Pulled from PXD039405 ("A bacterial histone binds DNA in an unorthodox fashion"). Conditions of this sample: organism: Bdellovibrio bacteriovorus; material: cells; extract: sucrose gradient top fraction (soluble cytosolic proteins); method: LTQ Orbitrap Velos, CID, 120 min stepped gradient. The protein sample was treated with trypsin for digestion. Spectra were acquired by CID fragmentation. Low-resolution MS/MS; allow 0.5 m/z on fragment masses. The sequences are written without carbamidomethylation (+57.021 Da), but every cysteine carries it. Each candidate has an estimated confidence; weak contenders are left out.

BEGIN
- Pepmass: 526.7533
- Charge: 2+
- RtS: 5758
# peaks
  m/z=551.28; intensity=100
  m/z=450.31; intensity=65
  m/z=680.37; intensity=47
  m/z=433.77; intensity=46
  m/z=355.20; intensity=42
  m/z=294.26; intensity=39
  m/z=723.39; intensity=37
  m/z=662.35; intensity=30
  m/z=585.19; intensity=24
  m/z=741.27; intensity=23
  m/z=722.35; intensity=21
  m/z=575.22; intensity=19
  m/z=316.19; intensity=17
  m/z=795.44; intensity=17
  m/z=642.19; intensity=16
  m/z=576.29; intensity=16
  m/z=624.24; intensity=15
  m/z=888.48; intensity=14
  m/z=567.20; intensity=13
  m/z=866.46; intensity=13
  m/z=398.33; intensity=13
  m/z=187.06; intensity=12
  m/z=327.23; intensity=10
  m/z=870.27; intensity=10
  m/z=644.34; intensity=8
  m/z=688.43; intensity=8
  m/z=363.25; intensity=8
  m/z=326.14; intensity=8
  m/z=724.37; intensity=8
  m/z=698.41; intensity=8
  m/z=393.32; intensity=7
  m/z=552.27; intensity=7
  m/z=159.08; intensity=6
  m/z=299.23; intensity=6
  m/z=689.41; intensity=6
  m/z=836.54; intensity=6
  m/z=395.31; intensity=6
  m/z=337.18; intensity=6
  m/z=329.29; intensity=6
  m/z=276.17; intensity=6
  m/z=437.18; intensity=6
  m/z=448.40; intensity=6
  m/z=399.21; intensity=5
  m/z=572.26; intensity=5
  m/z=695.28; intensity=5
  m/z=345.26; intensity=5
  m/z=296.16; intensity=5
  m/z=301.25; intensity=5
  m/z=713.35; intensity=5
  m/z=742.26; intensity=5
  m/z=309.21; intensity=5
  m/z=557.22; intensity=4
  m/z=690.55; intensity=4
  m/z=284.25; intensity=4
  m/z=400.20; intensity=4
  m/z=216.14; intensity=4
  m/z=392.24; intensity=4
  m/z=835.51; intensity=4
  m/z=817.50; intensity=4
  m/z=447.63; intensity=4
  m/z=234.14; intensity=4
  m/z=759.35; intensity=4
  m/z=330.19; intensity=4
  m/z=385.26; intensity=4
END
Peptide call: EGWETGVFK
Reliability: 99%
Modified residues: none
Calculated mass: 1051.4975 Da
Bonds covered: 6 of 8
Fragment annotation: y2 at 294.26; y3 at 393.32; y4 at 450.31; y5 at 551.28; y6 at 680.37; y7 at 866.46; y7^2+ at 433.77; b2 at 187.06; b7 at 759.35; b3-H2O at 355.20; b5-H2O at 585.19; b6-H2O at 642.19; b7-H2O at 741.27; b8-H2O at 888.48; a3 at 345.26; a5 at 575.22; y5 M+1 at 552.27; b7-H2O M+1 at 742.26